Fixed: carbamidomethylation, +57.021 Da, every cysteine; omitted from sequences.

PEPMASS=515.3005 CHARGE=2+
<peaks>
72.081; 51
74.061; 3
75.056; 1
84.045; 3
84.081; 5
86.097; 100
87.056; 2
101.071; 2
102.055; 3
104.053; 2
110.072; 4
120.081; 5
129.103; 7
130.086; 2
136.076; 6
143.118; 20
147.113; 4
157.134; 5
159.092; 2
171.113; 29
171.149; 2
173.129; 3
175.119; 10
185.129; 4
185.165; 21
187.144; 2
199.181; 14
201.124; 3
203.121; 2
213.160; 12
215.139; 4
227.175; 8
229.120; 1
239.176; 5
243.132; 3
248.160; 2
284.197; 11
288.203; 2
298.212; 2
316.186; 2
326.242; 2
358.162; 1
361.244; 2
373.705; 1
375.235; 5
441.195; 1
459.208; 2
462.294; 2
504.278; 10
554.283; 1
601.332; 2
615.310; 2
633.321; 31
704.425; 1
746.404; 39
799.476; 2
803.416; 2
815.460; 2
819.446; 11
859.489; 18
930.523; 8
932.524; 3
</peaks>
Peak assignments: 175.12 (y1 +R), 288.20 (y2 +L), 375.24 (y3 +S), 504.28 (y4 +E), 633.32 (y5 +E), 746.40 (y6 +L), 373.71 (y6 2+), 859.49 (y7 +I), 930.52 (y8 +A), 171.11 (b2 +VA), 284.20 (b3 +I), 615.31 (y5-H2O), 143.12 (a2), 157.13 (internal-AI-CO), 173.13 (internal-SL-CO), 185.13 (internal-AI), 199.18 (internal-IL-CO), 201.12 (internal-SL), 215.14 (internal-LE-CO), 227.18 (internal-IL), 243.13 (internal-LE), 298.21 (internal-AIL), 459.21 (internal-LEES), 72.08 (imm. V), 84.05 (imm. E-H2O), 86.10 (imm. L/I), 102.06 (imm. E)
Hits:
#1 VAILEESLR (secure)
Mods: none | Molecular formula: C45H80N12O15 | Monoisotopic mass: 1028.5866 Da | Precursor error: -0.2 ppm | Intensity explained: 76% | Bond coverage: 8 of 8 | Residues the ladder does not order: none

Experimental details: The biological source of the sample is Giardia lamblia ATCC 50803. For digestion, trypsin was used. Spectra were acquired by HCD fragmentation; the instrument was Q Exactive Plus.